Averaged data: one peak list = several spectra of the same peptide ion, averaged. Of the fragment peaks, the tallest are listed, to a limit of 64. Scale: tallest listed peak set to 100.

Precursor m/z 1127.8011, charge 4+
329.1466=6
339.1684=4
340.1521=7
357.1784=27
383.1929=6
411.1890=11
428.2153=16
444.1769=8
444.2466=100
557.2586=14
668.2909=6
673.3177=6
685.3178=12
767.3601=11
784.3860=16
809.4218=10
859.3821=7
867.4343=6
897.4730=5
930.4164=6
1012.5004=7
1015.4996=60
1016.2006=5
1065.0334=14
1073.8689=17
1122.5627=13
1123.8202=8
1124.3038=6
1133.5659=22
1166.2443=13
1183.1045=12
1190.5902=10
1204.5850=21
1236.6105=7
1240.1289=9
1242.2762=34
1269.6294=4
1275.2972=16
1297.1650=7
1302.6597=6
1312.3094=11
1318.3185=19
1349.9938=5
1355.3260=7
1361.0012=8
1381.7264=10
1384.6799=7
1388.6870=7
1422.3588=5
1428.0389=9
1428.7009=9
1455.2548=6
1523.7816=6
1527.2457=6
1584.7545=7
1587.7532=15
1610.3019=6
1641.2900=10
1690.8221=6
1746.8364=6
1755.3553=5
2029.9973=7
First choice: LNEAEQVLDMFGDHFGLNIVHVPAEDRFLSALAGENDPEAK (0.98)
Mods: none | Molecular formula: C199H303N53O65S | Monoisotopic mass: 4507.1754 Da | From protein: GMP synthase [glutamine-hydrolyzing] (guaA, P04079) | Protein positions: 267-307 | Order taken from the database: L1-E3, F11-D13, G16-I19, P23-E25, R27-L32, G34-E35, N36-D37, P38-K41
Fragment assignments:
y4: 444.25
y6: 673.32
y8: 859.38
y9: 930.42
y15++: 809.42
y19: 2030.00
y19++: 1015.50
y20++: 1065.03
y21++: 1133.57
y22++: 1183.10
y26++: 1381.73
y27++: 1455.25
y28++: 1523.78
y28+++: 1016.20
y31+++: 1122.56
y32+++: 1166.24
y33+++: 1204.59
y34+++: 1242.28
y35+++: 1275.30
y37+++: 1361.00
y38+++: 1384.68
b3: 357.18
b4: 428.22
b5: 557.26
b6: 685.32
b7: 784.39
b8: 897.47
b9: 1012.50
b21++: 1190.59
b22++: 1240.13
b25++: 1388.69
b3-H2O: 339.17
b3-NH3: 340.15
b4-NH3: 411.19
b6-NH3: 668.29
b7-NH3: 767.36
internal-AEQ: 329.15
internal-NEAE: 444.18

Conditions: The sample originates from Escherichia coli. The peptide ions were fragmented by HCD.